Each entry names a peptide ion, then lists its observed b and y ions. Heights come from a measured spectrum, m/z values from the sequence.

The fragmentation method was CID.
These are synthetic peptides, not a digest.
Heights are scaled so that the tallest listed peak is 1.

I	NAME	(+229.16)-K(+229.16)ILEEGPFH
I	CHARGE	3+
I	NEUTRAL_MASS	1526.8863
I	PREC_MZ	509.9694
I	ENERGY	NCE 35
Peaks
156.077 / 0.15 <y1>
294.218 / 0.03 <b1^2>
303.145 / 0.02 <y2>
350.760 / 0.04 <b2^2>
400.198 / 0.02 <y3>
407.302 / 0.05 <b3^2>
457.219 / 0.11 <y4>
471.823 / 0.21 <b4^2>
536.344 / 0.26 <b5^2>
564.855 / 0.32 <b6^2>
586.262 / 0.02 <y5>
587.428 / 0.02 <b1>
613.381 / 0.22 <b7^2>
686.916 / 1.00 <b8^2>
828.389 / 0.01 <y7>
942.639 / 0.01 <b4>
1128.703 / 0.01 <b6>

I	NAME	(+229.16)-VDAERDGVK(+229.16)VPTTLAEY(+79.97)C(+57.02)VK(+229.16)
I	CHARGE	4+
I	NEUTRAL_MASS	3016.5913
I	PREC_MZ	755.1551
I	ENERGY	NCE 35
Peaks
318.191 / 0.01 <y3^2>
329.239 / 0.03 <b1>
376.276 / 0.53 <y1>
400.727 / 0.03 <b5^2>
444.266 / 0.20 <b2>
458.240 / 0.17 <b6^2>
475.344 / 0.22 <y2>
476.945 / 0.08 <b9^3>
486.751 / 0.04 <b7^2>
504.227 / 0.04 <y5^2>
509.968 / 0.15 <b10^3>
515.303 / 0.08 <b3>
536.285 / 0.04 <b8^2>
539.746 / 0.08 <y6^2>
542.319 / 0.03 <b11^3>
576.002 / 0.08 <b12^3>
596.288 / 0.03 <y7^2>
609.684 / 0.17 <b13^3>
635.375 / 0.30 <y3>
644.345 / 0.09 <b4>
646.812 / 0.02 <y8^2>
647.379 / 0.50 <b14^3>
649.686 / 0.05 <y12^3>
671.058 / 1.00 <b15^3>
682.709 / 0.07 <y13^3>
697.335 / 0.06 <y9^2>
701.716 / 0.15 <y14^3>
714.914 / 0.89 <b9^2>
740.058 / 0.30 <y15^3>
745.862 / 0.05 <y10^2>
764.448 / 0.10 <b10^2>
792.092 / 0.04 <y16^3>
795.396 / 0.38 <y11^2>
800.446 / 0.05 <b5>
812.975 / 0.07 <b11^2>
835.106 / 0.04 <y17^3>
848.425 / 0.21 <b18^3>
858.785 / 0.27 <y18^3>
863.499 / 0.05 <b12^2>
878.404 / 0.22 <y4>
881.448 / 0.36 <b19^3>
897.127 / 0.08 <y19^3>
914.022 / 0.12 <b13^2>
915.473 / 0.11 <b6>
970.565 / 0.27 <b14^2>
972.495 / 0.02 <b7>
974.025 / 0.03 <y12^2>
1006.083 / 0.30 <b15^2>
1007.447 / 0.16 <y5>
1023.559 / 0.02 <y13^2>
1052.070 / 0.19 <y14^2>
1070.604 / 0.10 <b16^2>
1071.563 / 0.03 <b8>
1078.484 / 0.16 <y6>
1109.583 / 0.02 <y15^2>
1191.568 / 0.03 <y7>
1192.119 / 0.04 <b17^2>
1292.616 / 0.01 <y8>
1490.716 / 0.04 <y10>

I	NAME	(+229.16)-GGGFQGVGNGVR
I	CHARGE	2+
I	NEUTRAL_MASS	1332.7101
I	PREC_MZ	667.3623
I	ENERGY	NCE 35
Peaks
274.187 / 0.05 <y2>
287.192 / 0.16 <b1>
301.174 / 0.17 <y6^2>
329.685 / 0.03 <y7^2>
331.209 / 0.09 <y3>
344.213 / 0.15 <b2>
401.235 / 0.18 <b3>
445.252 / 0.13 <y4>
467.249 / 0.07 <y9^2>
495.759 / 0.03 <y10^2>
502.273 / 0.34 <y5>
548.303 / 0.42 <b4>
601.342 / 0.12 <y6>
676.362 / 0.51 <b5>
733.383 / 0.59 <b6>
786.422 / 0.28 <y8>
832.451 / 1.00 <b7>
889.473 / 0.28 <b8>
933.490 / 0.15 <y9>
990.512 / 0.21 <y10>
1003.516 / 0.37 <b9>
1047.533 / 0.25 <y11>
1060.537 / 0.24 <b10>
1159.606 / 0.57 <b11>

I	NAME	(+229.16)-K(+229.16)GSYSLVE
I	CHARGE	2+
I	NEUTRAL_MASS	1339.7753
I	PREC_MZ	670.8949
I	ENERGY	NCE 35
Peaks
247.129 / 0.01 <y2>
447.245 / 0.07 <y4>
491.292 / 0.51 <b5^2>
547.834 / 1.00 <b6^2>
587.428 / 0.03 <b1>
597.368 / 0.78 <b7^2>
731.482 / 0.01 <b3>
894.545 / 0.03 <b4>
981.577 / 0.04 <b5>
1094.661 / 0.06 <b6>

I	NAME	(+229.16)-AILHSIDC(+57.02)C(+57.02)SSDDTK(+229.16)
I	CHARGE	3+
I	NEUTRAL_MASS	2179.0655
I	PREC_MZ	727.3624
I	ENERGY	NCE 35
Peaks
301.207 / 0.08 <b1>
332.721 / 0.19 <b4^2>
376.276 / 0.73 <y1>
414.291 / 0.19 <b2>
432.779 / 0.08 <b6^2>
441.224 / 0.02 <y6^2>
477.323 / 0.66 <y2>
490.292 / 0.89 <b7^2>
521.240 / 0.05 <y7^2>
527.375 / 0.48 <b3>
570.308 / 0.46 <b8^2>
592.350 / 0.60 <y3>
601.255 / 0.16 <y8^2>
650.323 / 0.57 <b9^2>
658.768 / 0.05 <y9^2>
664.434 / 0.46 <b4>
693.839 / 0.56 <b10^2>
707.377 / 0.48 <y4>
715.310 / 0.75 <y10^2>
737.355 / 0.01 <b11^2>
751.466 / 0.12 <b5>
758.826 / 0.10 <y11^2>
794.409 / 1.00 <y5>
827.356 / 0.12 <y12^2>
852.382 / 0.59 <b13^2>
864.550 / 0.15 <b6>
881.441 / 0.76 <y6>
883.898 / 0.06 <y13^2>
902.906 / 0.18 <b14^2>
940.440 / 0.04 <y14^2>
979.577 / 0.25 <b7>
1041.472 / 0.28 <y7>
1139.608 / 0.04 <b8>
1201.503 / 0.22 <y8>
1299.639 / 0.04 <b9>
1316.530 / 0.33 <y9>
1429.614 / 0.05 <y10>
1516.646 / 0.03 <y11>

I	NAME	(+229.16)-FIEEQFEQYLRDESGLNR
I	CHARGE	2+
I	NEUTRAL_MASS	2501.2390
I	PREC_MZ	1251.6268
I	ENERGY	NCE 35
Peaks
377.239 / 0.05 <b1>
459.267 / 0.02 <y4>
490.323 / 0.08 <b2>
546.299 / 0.24 <y5>
619.365 / 0.22 <b3>
675.342 / 0.59 <y6>
748.408 / 0.18 <b4>
790.369 / 0.15 <y7>
856.946 / 0.03 <b11^2>
876.466 / 0.15 <b5>
877.926 / 0.06 <y14^2>
914.459 / 0.09 <b12^2>
942.448 / 0.26 <y15^2>
946.470 / 0.03 <y8>
978.981 / 0.03 <b13^2>
1006.969 / 0.02 <y16^2>
1022.497 / 0.06 <b14^2>
1023.535 / 0.12 <b6>
1051.007 / 0.04 <b15^2>
1059.554 / 0.01 <y9>
1063.511 / 0.09 <y17^2>
1107.549 / 0.08 <b16^2>
1152.578 / 0.45 <b7>
1164.571 / 0.49 <b17^2>
1222.617 / 0.15 <y10>
1280.636 / 0.13 <b8>
1350.676 / 0.15 <y11>
1443.699 / 0.11 <b9>
1479.719 / 0.02 <y12>
1556.783 / 0.10 <b10>
1626.787 / 0.02 <y13>
1712.885 / 0.17 <b11>
1754.846 / 0.08 <y14>
1827.911 / 1.00 <b12>
1883.888 / 0.05 <y15>
1956.954 / 0.31 <b13>

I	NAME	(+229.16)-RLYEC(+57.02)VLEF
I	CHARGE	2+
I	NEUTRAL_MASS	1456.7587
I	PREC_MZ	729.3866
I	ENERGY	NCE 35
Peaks
386.271 / 0.02 <b1>
396.234 / 0.04 <b4^2>
476.250 / 0.11 <b5^2>
499.355 / 0.01 <b2>
525.784 / 0.27 <b6^2>
582.326 / 0.54 <b7^2>
646.847 / 1.00 <b8^2>
662.419 / 0.03 <b3>
667.312 / 0.01 <y5>
791.461 / 0.07 <b4>
951.492 / 0.02 <b5>
1050.560 / 0.14 <b6>
1163.644 / 0.16 <b7>
1292.687 / 0.02 <b8>

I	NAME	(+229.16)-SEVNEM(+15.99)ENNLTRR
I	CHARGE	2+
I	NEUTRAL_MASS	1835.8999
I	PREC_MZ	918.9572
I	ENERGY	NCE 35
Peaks
317.202 / 0.05 <b1>
446.245 / 0.32 <b2>
545.352 / 0.22 <y4>
659.395 / 0.27 <y5>
696.338 / 0.32 <y11^2>
760.860 / 0.24 <y12^2>
773.438 / 0.70 <y6>
788.399 / 1.00 <b5>
831.901 / 0.70 <b12^2>
902.480 / 0.38 <y7>
935.434 / 0.03 <b6>
1049.516 / 0.27 <y8>
1064.477 / 0.41 <b7>
1178.558 / 0.16 <y9>
1292.601 / 0.08 <y10>
1391.670 / 0.08 <y11>
1405.647 / 0.08 <b10>
1506.694 / 0.03 <b11>
1662.795 / 0.54 <b12>

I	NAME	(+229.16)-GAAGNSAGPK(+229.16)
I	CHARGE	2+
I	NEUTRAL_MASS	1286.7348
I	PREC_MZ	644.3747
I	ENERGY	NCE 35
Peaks
287.192 / 0.18 <b1>
358.229 / 0.40 <b2>
376.276 / 0.54 <y1>
429.266 / 0.46 <b3>
430.245 / 0.18 <y7^2>
465.764 / 0.12 <y8^2>
473.328 / 0.68 <y2>
486.287 / 0.06 <b4>
501.283 / 0.16 <y9^2>
530.350 / 0.94 <y3>
600.330 / 1.00 <b5>
601.387 / 0.98 <y4>
687.362 / 0.32 <b6>
688.419 / 0.54 <y5>
758.399 / 0.48 <b7>
802.462 / 0.06 <y6>
815.421 / 0.48 <b8>
859.484 / 0.72 <y7>
912.474 / 0.10 <b9>
930.521 / 0.52 <y8>
1001.558 / 0.18 <y9>

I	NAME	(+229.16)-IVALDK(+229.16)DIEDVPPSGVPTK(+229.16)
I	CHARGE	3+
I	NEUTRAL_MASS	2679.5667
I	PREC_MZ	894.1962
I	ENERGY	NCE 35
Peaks
343.254 / 0.04 <b1>
376.276 / 0.05 <y1>
442.323 / 0.03 <b2>
477.323 / 0.02 <y2>
506.305 / 0.53 <y8^2>
513.360 / 0.03 <b3>
549.868 / 0.01 <b6^2>
555.840 / 0.02 <y9^2>
574.376 / 0.43 <y3>
607.381 / 0.27 <b7^2>
626.444 / 0.02 <b4>
663.924 / 0.05 <b8^2>
673.445 / 0.02 <y4>
728.445 / 0.08 <b9^2>
730.466 / 0.04 <y5>
741.471 / 0.12 <b5>
785.958 / 1.00 <b10^2>
817.498 / 0.07 <y6>
835.492 / 0.76 <b11^2>
884.019 / 0.05 <b12^2>
914.551 / 0.13 <y7>
970.559 / 0.12 <y14^2>
1004.572 / 0.04 <b15^2>
1011.604 / 0.74 <y8>
1028.072 / 0.02 <y15^2>
1054.106 / 0.13 <b16^2>
1084.614 / 0.02 <y16^2>
1110.672 / 0.18 <y9>
1120.133 / 0.04 <y17^2>
1169.667 / 0.07 <y18^2>
1213.756 / 0.01 <b7>
1225.699 / 0.05 <y10>
1354.742 / 0.02 <y11>
1467.826 / 0.03 <y12>
1570.909 / 0.05 <b10>
1669.978 / 0.19 <b11>

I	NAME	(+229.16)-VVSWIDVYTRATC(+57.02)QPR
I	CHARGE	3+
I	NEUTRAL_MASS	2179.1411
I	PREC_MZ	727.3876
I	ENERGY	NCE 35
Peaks
272.172 / 0.01 <y2>
329.239 / 0.04 <b1>
400.230 / 0.01 <y3>
428.307 / 0.03 <b2>
515.339 / 0.03 <b3>
560.261 / 0.01 <y4>
576.783 / 0.02 <y9^2>
626.317 / 1.00 <y10^2>
661.309 / 0.03 <y5>
683.830 / 0.02 <y11^2>
701.418 / 0.06 <b4>
732.346 / 0.02 <y6>
810.951 / 0.02 <b12^2>
814.502 / 0.02 <b5>
833.412 / 0.03 <y13^2>
876.928 / 0.08 <y14^2>
890.966 / 0.01 <b13^2>
926.462 / 0.18 <y15^2>
929.529 / 0.38 <b6>
954.996 / 0.10 <b14^2>
1003.522 / 0.04 <b15^2>
1028.598 / 0.03 <b7>

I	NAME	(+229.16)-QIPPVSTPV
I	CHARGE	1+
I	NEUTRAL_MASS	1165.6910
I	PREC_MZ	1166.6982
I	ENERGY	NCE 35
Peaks
358.229 / 0.11 <b1>
471.313 / 0.46 <b2>
568.366 / 0.03 <b3>
599.340 / 0.01 <y6>
696.393 / 1.00 <y7>
764.487 / 0.26 <b5>
809.477 / 0.13 <y8>
851.519 / 0.30 <b6>
952.567 / 0.82 <b7>
1049.619 / 0.04 <b8>